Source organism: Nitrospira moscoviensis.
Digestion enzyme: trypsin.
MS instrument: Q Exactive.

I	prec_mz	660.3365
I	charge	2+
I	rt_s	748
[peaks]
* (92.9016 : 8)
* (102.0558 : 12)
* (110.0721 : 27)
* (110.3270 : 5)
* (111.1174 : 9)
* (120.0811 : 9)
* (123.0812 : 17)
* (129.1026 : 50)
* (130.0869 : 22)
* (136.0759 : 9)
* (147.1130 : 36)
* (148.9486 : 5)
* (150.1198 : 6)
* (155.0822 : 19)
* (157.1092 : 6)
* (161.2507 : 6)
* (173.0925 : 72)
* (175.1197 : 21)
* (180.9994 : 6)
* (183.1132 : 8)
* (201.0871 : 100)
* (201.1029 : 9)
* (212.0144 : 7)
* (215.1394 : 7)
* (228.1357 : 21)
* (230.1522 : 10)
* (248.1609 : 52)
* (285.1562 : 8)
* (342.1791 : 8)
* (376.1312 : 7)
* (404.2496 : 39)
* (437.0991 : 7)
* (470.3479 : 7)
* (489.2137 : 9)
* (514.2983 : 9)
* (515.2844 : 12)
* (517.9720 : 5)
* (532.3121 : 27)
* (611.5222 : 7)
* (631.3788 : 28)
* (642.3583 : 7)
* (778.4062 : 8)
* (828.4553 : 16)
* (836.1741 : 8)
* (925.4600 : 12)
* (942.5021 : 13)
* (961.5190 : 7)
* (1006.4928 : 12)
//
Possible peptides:
1. AELNNM(ox)VQGVTK [almost certain, 99%]
Molecular formula: C54H94N16O20S; Error: +2.5 ppm; Bonds covered: 8 of 11; From protein: Large ribosomal subunit protein uL6 (rplF, A0A0K2G9V7); Position in protein: 70-81; Taxon: Nitrospira moscoviensis; Order not shown by the fragments: A1-E2, G9-V10
Fragment ions: 102.0558 is imm E, 129.1026 is y1-H2O, 130.0869 is y1-NH3, 147.1130 is y1, 173.0925 is a2, 201.0871 is b2, 228.1357 is int(LN), 230.1522 is y2-H2O, 248.1609 is y2, 285.1562 is int(VQG), 342.1791 is int(LNN), 376.1312 is int(NNM(ox)), 404.2496 is y4, 489.2137 is int(LNNM(ox)), 514.2983 is y5-H2O, 515.2844 is y5-NH3, 532.3121 is y5, 631.3788 is y6, 778.4062 is y7, 828.4553 is y8-CH4SO, 942.5021 is y9-CH4SO, 1006.4928 is y9